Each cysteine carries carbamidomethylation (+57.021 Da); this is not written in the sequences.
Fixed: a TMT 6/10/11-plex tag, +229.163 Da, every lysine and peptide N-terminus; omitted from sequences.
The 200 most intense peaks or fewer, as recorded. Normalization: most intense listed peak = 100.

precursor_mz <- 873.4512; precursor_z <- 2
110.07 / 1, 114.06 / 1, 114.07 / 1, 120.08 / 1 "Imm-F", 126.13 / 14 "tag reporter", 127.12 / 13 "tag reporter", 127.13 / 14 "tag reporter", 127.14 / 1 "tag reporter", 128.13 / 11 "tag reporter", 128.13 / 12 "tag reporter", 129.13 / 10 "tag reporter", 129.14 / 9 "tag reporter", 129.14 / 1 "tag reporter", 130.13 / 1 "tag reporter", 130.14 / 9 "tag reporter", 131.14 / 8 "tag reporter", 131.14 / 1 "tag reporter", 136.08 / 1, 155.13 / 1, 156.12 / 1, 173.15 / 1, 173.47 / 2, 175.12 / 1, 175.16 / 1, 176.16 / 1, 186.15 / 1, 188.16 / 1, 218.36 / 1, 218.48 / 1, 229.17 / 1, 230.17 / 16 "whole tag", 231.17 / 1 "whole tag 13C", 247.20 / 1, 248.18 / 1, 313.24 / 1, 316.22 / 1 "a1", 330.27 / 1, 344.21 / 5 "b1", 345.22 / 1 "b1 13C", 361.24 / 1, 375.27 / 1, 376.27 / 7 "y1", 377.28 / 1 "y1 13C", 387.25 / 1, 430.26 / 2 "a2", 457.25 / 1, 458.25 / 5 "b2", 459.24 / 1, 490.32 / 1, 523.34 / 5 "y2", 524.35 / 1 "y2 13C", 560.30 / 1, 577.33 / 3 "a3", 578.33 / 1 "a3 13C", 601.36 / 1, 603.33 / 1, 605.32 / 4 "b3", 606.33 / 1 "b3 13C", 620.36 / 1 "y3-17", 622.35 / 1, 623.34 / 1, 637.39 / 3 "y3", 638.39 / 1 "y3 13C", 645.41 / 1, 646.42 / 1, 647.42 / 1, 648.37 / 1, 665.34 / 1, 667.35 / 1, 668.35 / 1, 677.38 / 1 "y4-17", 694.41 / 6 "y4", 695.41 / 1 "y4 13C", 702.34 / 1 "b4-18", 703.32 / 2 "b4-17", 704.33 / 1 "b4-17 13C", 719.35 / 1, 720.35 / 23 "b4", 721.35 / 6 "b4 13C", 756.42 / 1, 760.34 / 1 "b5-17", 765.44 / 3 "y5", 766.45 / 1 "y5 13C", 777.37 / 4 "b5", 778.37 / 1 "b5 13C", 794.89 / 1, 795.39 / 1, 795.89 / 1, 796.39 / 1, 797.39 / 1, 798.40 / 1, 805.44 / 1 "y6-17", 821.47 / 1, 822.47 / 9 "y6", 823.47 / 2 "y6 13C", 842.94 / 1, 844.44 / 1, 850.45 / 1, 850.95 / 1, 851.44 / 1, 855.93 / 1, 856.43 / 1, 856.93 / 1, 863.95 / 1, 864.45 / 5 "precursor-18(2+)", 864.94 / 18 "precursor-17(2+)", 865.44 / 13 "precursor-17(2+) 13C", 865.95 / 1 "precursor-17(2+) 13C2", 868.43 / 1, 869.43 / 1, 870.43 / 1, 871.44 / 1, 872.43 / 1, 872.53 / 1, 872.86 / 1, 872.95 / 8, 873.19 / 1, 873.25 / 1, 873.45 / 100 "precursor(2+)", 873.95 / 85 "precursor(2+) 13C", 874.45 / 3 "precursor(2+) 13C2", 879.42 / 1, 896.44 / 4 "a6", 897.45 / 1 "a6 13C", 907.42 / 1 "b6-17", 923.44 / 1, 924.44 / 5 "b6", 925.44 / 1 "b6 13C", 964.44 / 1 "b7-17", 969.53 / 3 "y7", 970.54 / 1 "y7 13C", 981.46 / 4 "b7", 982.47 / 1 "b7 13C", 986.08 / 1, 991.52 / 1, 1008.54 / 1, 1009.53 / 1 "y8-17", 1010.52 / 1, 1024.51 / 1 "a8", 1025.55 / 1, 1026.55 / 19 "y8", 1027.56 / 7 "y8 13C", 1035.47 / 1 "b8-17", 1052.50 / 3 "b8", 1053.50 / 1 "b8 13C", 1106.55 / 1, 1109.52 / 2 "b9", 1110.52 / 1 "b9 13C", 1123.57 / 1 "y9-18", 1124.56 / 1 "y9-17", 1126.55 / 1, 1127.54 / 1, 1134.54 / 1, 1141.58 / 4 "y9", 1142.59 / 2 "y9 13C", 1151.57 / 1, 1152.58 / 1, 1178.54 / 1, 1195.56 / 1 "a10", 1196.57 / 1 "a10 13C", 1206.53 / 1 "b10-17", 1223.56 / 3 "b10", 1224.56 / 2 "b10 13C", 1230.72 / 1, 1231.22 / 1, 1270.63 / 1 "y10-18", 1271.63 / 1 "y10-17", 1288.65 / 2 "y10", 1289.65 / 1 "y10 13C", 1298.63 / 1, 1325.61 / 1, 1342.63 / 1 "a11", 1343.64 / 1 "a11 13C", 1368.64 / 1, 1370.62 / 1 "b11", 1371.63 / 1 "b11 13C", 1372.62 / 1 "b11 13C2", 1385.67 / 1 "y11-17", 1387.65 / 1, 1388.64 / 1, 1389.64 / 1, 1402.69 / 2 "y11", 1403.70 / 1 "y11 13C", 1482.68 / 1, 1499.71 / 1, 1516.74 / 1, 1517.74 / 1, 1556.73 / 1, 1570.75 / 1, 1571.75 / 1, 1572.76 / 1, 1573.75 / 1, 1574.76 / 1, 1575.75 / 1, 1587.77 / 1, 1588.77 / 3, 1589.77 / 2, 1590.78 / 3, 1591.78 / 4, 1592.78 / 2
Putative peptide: NNFDGFGAGNFK
Est. probability: 0.99
Competing matches: nothing close
Modified residues: only the fixed ones
Elemental formula: C74[13C]8H118N18[15N]2O22
Calculated mass: 1744.8939 Da
Precursor mass error: -3.4 ppm
Backbone bonds with an ion: 11 of 11
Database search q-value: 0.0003
Protein: 4-hydroxyphenylpyruvate dioxygenase (CTHT_0002700, G0RZE7)
Neutral mass: 1744.888 Da

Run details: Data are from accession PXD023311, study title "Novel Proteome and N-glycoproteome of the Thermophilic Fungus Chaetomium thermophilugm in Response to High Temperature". The sample analysed here came from Thermochaetoides thermophila. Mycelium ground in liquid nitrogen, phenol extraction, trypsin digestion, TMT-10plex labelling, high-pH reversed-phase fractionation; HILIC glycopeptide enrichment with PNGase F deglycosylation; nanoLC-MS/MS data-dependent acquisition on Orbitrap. Conditions of this sample: strain: CGMCC 3.17990; material: mycelium; medium: CCM medium; time: 3 days growth; temperature: 30, 50 and 55 °C mixed in one TMT set; fraction: 11. The digesting enzyme was trypsin. Mass spectrometer: Q Exactive Plus. Fragmentation method: HCD.